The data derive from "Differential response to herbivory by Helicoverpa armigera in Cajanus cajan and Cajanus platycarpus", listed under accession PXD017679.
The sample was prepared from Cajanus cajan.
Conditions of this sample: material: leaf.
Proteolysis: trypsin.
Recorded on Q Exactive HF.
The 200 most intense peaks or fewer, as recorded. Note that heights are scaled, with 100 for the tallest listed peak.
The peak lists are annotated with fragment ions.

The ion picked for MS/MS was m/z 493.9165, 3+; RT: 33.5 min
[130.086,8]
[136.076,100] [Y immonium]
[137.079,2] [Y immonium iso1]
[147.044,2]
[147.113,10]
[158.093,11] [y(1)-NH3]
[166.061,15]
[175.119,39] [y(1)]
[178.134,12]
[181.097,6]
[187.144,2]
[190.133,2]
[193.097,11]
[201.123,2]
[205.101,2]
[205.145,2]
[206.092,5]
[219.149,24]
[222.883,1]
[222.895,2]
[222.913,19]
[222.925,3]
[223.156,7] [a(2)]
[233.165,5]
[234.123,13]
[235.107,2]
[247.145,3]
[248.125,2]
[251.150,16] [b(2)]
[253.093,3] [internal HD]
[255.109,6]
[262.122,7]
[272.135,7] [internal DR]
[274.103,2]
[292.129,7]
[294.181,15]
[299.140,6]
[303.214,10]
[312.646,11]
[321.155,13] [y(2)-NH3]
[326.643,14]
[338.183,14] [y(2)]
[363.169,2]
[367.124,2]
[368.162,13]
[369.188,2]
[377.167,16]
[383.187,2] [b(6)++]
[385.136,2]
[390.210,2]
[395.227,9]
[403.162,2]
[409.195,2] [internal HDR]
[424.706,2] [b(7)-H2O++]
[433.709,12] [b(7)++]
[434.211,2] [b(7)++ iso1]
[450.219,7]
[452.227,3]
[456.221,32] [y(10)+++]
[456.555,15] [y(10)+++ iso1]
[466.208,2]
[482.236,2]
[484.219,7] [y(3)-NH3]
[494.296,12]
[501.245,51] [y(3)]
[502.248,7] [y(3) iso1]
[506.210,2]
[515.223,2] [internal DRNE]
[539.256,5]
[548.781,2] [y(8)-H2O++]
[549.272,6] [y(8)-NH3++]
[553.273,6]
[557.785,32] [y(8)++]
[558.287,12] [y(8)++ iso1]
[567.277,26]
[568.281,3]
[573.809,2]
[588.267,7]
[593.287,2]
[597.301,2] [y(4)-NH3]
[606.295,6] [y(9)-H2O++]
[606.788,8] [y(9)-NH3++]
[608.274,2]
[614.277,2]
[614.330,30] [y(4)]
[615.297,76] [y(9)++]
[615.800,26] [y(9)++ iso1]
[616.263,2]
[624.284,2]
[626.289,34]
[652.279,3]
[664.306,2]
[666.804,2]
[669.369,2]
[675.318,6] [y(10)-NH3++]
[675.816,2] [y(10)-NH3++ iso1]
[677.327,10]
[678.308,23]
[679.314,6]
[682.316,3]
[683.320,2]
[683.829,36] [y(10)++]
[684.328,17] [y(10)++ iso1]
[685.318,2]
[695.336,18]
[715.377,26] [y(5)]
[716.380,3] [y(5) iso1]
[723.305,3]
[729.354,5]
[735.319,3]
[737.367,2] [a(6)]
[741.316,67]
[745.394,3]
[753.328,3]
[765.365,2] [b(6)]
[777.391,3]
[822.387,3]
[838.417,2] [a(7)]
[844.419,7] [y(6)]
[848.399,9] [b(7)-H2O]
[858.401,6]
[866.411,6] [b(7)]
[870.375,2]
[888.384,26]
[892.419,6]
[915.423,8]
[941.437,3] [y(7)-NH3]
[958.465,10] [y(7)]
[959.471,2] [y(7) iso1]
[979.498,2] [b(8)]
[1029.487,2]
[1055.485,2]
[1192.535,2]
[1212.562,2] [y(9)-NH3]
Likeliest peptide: LHDRNETLYYR [99%]
Modifications: none | Elemental formula: C65H98N20O20 | Monoisotopic mass: 1478.7266 Da | Error: +0.7 ppm | Share of listed intensity explained: 52% | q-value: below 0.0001 | Residues whose order the peaks leave open: none